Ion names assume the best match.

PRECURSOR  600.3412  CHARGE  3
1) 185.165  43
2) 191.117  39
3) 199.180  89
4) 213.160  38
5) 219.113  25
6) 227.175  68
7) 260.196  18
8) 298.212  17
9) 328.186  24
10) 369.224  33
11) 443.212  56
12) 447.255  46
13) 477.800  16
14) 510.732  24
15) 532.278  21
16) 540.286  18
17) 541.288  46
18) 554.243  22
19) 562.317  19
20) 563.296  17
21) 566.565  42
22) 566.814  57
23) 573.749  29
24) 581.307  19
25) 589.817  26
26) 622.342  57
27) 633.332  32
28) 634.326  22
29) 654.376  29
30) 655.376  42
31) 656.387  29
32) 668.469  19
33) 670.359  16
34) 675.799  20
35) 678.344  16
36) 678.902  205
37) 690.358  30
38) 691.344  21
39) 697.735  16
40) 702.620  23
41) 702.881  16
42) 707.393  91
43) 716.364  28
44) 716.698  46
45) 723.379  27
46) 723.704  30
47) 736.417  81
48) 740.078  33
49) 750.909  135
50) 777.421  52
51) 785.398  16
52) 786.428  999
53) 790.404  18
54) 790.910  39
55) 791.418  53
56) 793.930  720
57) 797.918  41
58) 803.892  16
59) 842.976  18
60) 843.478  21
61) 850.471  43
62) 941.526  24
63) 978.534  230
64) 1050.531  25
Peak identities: 369.224 [y3 +PPR], 678.902 [y12(2+)], 736.417 [y13(2+) +N[Deamidated]], 793.930 [y14(2+) +D], 850.471 [y15(2+) +L], 213.160 [b2 +VL], 328.186 [b3 +D], 443.212 [b4 +N[Deamidated]], 1050.531 [b10-17], 185.165 [a2]
Rank 1: VLDN[Deamidated]PDTVLVHILPPR, doubtful, 35%; else LIASGIADAVIEGGISRR with an M+1 precursor, doubtful, 30%
Another sequence also explains some of the peaks.

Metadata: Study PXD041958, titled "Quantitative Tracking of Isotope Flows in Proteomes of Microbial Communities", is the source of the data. Chemoautotrophic acid mine drainage biofilms grown in laboratory bioreactors with (15NH4)2SO4 as nitrogen source; whole-cell protein extract digested and analysed by LC-MS/MS on an LTQ Orbitrap Velos with Orbitrap MS2. Conditions of this sample: organism: acid mine drainage microbial community; material: biofilm; time: time point 0; setting: laboratory bioreactor, 40 °C, aerobic. The digest was prepared with trypsin. Peptides were fragmented with CID and the spectra were recorded on LTQ Orbitrap Velos.